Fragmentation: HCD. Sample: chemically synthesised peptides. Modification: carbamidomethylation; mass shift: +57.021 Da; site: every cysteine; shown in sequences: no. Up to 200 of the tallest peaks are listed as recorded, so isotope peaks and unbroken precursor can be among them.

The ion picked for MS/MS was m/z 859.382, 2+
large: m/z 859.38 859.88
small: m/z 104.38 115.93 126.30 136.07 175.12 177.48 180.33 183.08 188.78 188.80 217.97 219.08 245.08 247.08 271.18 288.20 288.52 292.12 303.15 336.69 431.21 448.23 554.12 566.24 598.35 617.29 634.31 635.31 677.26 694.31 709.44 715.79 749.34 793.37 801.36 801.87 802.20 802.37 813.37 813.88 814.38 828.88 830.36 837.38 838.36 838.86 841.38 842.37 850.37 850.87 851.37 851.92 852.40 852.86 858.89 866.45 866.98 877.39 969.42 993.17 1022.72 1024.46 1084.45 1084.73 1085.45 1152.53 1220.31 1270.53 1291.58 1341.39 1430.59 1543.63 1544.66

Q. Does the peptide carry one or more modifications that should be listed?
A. No reportable modification.

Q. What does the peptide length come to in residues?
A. 12 residues long.

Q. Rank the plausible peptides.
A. DMYRQFQDWCLR
Probability correct: 99%
Other contenders: none

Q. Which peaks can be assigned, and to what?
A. 136.07 imm. Y, 175.12 y1, 219.08 a2, 247.08 b2, 271.18 y2-NH3, 288.20 y2, 431.21 y3-NH3, 448.23 y3, 566.24 b4, 617.29 y4-NH3, 634.31 y4, 635.31 y4 M+1, 677.26 b5-NH3, 694.31 b5, 715.79 b10++, 749.34 y5, 793.37 y11-NH3++, 801.87 y11++, 802.37 y11++ M+1, 813.37 a6, 841.38 b6, 850.37 p-H2O++, 850.87 p-NH3++, 851.37 p-NH3++ M+1, 859.38 p++, 859.88 p++ M+1, 877.39 y6, 969.42 b7, 1024.46 y7, 1084.45 b8, 1085.45 b8 M+1, 1152.53 y8, 1270.53 b9, 1291.58 y9-NH3, 1543.63 b11

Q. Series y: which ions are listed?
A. y1, y2, y3, y4, y5, y6, y7, y8 and y11.

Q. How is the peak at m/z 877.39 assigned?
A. m/z 877.39 is labelled y6, which refers to the last 6 residues (QDWCLR), charge 1+.

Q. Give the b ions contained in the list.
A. b2, b4, b5, b6, b7, b8, b9, b10 and b11.